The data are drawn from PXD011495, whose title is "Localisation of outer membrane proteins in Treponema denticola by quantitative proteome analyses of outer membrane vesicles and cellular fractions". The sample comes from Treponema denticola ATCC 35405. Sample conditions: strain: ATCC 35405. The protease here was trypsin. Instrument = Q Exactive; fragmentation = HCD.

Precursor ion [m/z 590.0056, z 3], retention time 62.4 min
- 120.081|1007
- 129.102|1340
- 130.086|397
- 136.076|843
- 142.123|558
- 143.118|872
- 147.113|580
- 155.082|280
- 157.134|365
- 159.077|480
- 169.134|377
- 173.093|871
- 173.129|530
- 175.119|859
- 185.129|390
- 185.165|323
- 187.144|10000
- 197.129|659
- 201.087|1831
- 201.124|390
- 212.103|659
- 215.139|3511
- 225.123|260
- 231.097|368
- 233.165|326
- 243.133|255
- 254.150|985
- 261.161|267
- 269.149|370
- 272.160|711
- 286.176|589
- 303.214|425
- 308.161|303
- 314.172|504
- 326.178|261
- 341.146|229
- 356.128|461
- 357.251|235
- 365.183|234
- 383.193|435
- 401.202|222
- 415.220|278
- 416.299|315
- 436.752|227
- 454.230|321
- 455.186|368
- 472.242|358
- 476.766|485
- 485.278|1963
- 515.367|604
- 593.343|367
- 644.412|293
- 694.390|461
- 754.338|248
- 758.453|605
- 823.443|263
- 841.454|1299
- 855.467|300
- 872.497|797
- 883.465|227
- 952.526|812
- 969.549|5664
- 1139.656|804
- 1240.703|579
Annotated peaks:
- y1, 147.113
- y2, 303.214
- y3, 416.299
- y4, 515.367
- y5, 644.412
- y6, 758.453
- y7, 872.497
- y7++, 436.752
- y8, 969.549
- y8++, 485.278
- y10, 1139.656
- y11, 1240.703
- b2, 215.139
- b3, 286.176
- b4, 415.220
- y1-H2O, 129.102
- y1-NH3, 130.086
- y7-NH3, 855.467
- y8-NH3, 952.526
- y8-NH3++, 476.766
- b2-H2O, 197.129
- a2, 187.144
- internal-LA-CO, 157.134
- internal-TG, 159.077
- internal-AE-CO, 173.093
- internal-LA, 185.129
- internal-AE, 201.087
- internal-PN, 212.103
- internal-EL-H2O, 225.123
- internal-EL, 243.133
- internal-LTG-H2O, 254.150
- internal-LTG, 272.160
- internal-LAE, 314.172
- internal-ELTG, 401.202
- internal-PNNE, 455.186
Peptide candidates:
1. TLAELTGLPNNEVIRK	firm
Modified residues: none | Chemical formula: C77H134N22O25 | Explained intensity: 75% | Measured neutral mass: 1766.995 Da